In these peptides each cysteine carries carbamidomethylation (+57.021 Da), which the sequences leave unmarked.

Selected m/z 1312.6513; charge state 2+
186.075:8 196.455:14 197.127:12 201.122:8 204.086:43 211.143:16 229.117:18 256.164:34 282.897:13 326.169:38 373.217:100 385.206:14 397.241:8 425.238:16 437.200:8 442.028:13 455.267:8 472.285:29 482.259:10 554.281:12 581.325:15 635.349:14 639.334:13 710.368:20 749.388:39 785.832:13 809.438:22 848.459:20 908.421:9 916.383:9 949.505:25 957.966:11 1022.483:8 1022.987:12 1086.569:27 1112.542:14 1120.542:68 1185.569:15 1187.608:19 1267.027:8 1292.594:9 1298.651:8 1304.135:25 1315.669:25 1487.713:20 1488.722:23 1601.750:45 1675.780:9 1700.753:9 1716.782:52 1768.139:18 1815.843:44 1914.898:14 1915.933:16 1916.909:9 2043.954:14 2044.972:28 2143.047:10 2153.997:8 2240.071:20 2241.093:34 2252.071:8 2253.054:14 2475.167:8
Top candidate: GVVEPVEVVDNGDQTHTVNYVPTR, 99%
Modifications: none
Chemical formula: C113H178N32O40
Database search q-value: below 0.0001
Species: Sparus aurata
Residues whose order the peaks leave open: G1-V3, G12-D13, P22-R24
Interpreted peaks: y3 +PTR 373.217; y4 +V 472.285; y5 +Y 635.349; y6 +N 749.388; y7 +V 848.459; y8 +T 949.505; y9 +H 1086.569; y10 +T 1187.608; y11 +Q 1315.669; y13 +GD 1487.713; y14 +N 1601.750; y15 +D 1716.782; y16 +V 1815.843; y16++ 908.421; y17 +V 1914.898; y17++ 957.966; y18 +E 2043.954; y18++ 1022.483; y19 +V 2143.047; y20 +P 2240.071; y20++ 1120.542; b3 +GVV 256.164; b4 +E 385.206; b5 +P 482.259; b6 +V 581.325; b7 +E 710.368; b8 +V 809.438; b16 1675.780; b21 2252.071; y11-NH3 1298.651; b13-NH3 1292.594; prec-NH3++ 1304.135; internal PV 197.127; internal TV 201.122; internal VE 229.117; internal VEP 326.169; internal VVEP 425.238; internal PVEVVD 639.334; y18++ iso1 1022.987; y13 iso1 1488.722; y18 iso1 2044.972; y20 iso1 2241.093

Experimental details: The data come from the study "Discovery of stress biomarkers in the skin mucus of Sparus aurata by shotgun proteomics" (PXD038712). Biological source: Sparus aurata. Experimental condition: material: skin mucus; treatment: hypoxia. Enzymatic digestion was performed using trypsin. Spectra were acquired on Q Exactive.